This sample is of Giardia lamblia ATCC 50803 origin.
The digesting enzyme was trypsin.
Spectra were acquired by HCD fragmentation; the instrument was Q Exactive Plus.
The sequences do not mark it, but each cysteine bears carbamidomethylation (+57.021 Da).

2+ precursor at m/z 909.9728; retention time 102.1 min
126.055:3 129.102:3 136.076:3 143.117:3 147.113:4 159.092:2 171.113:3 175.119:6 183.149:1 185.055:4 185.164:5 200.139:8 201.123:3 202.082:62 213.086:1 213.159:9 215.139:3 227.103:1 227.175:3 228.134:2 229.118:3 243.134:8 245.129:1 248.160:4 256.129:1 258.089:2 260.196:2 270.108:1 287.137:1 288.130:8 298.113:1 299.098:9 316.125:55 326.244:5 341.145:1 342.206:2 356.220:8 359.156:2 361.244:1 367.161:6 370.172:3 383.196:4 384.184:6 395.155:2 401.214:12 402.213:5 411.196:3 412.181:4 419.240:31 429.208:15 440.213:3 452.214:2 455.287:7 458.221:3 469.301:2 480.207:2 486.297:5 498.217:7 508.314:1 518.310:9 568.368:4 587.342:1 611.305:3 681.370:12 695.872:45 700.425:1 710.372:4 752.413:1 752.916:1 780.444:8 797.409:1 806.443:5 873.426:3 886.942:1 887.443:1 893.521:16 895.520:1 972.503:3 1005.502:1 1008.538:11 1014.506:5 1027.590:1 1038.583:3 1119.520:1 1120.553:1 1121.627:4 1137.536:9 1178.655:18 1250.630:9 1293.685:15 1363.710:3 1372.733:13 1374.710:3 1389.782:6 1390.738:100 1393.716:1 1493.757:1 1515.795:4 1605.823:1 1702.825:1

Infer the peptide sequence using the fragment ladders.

The precursor m/z of 909.9728 at charge 2+ translates to a neutral mass of 1817.931 Da.

Starting from water plus a proton (19.018), the y series reads from the C-terminus:
y1 175.119: +156.101 = R
y3 419.240: +244.121 = a gap consistent with F + P, or L/I + M
y4 518.310: +99.070 = V
y5 681.370: +163.060 = Y
y6 780.444: +99.074 = V
y7 893.521: +113.077 = L/I
y9 1121.627: +228.106 = a gap consistent with D + L/I, or E + V, or M + P
y10 1178.655: +57.028 = G
y11 1293.685: +115.030 = a mass that would fit D
y12 1390.738: +97.053 = P
Going from the last y ion to the whole peptide (MH+): 428.20 = an open gap

b series, reading in from the N-terminus, initial value a proton (1.007):
b2 202.082: +201.075 = a gap consistent with N + S
b3 316.125: +114.043 = N
b4 429.208: +113.083 = L/I

Reading, N- to C-terminus: {201.075}NLP{115.030}G{228.106}LVYV{244.121}R (unresolved stretches are given as masses). Mass does not tell L from I, so L stands for either.

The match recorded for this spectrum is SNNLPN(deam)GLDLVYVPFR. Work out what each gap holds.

201.075: SN, 201.075 by calculation
115.030: N(deam), 115.027 by calculation
228.106: LD, 228.111 by calculation
244.121: PF, 244.121 by calculation
Its calculated mass is 1817.931 Da, and the precursor gives 1817.931.

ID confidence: very high, 99%
Ion assignments:
* 1390.738 = y12
* 202.082 = b2
* 316.125 = b3
* 695.872 = y12^2+
* 419.240 = y3
* 1178.655 = y10
* 893.521 = y7
* 1293.685 = y11
* 429.208 = b4
* 1372.733 = y12-H2O
* 681.370 = y5
* 401.214 = a4
* 518.310 = y4
* 213.159 = int LV
* 299.098 = b3-NH3
* 288.130 = a3
* 200.139 = int NL-CO
* 780.444 = y6
* 498.217 = int PN(deam)GLD
* 175.119 = y1
* 185.164 = int LV-CO
* 402.213 = y3-NH3
* 412.181 = b4-NH3
* 383.196 = int LPN(deam)G
* 1121.627 = y9
* 185.055 = b2-NH3
* 136.076 = Y immonium
* 611.305 = int PN(deam)GLDL
* 171.113 = int GL
* 411.196 = b4-H2O
* 229.118 = int LD
* 143.117 = int GL-CO
* 201.123 = int LD-CO
* 440.213 = int NLPN(deam)
* 228.134 = int NL
* 752.916 = y13^2+ 13C
* 213.086 = int PN(deam)
* 270.108 = int PN(deam)G
* 298.113 = b3-H2O
* 752.413 = y13^2+
* 245.129 = int PF
* 1120.553 = b11-H2O